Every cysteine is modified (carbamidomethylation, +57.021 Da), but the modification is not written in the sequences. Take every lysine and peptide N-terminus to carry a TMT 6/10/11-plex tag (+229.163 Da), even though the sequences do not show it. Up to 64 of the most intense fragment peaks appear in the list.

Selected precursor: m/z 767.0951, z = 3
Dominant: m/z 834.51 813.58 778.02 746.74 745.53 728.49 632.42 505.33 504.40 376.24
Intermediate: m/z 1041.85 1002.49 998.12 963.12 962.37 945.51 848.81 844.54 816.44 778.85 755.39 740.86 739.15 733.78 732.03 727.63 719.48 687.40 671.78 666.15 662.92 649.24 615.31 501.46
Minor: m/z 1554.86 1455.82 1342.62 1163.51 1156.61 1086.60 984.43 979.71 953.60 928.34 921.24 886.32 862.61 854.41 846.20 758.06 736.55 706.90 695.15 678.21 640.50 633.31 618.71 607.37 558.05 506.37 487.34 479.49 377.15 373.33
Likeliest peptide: TAVWEEGPGGELVIQQK, 99%
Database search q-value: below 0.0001
From protein: GTPase Era, mitochondrial (ERAL1, O75616)
Residues: 372-388
Protein's organism: Homo sapiens
Peak assignments: y(4)++ = 373.33 | y(1) = 376.24 | y(1) M+1 = 377.15 | y(6)++ = 479.49 | y(2)-NH3 = 487.34 | b(3) = 501.46 | y(2) = 504.40 | b(10)++ = 607.37 | y(3) = 632.42 | y(3) M+1 = 633.31 | y(10)-H2O++ = 640.50 | b(11)-H2O++ = 662.92 | b(11)++ = 671.78 | y(11)++ = 678.21 | b(4) = 687.40 | b(12)-H2O++ = 719.48 | b(12)++ = 728.49 | y(4) = 745.53 | b(13)++ = 778.02 | b(5) = 816.44 | b(14)++ = 834.51 | y(5) = 844.54 | b(6) = 945.51 | b(16)-H2O++ = 953.60 | b(16)++ = 962.37 | b(7) = 1002.49 | y(7) = 1086.60 | b(9) = 1156.61 | b(11) = 1342.62 | b(12) = 1455.82 | b(13) = 1554.86

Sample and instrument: Sample organism: Homo sapiens. Peptides were generated by digestion with trypsin. Fragmentation by CID; spectra measured on Orbitrap Fusion. MS2 resolution: low (0.5 m/z tolerance).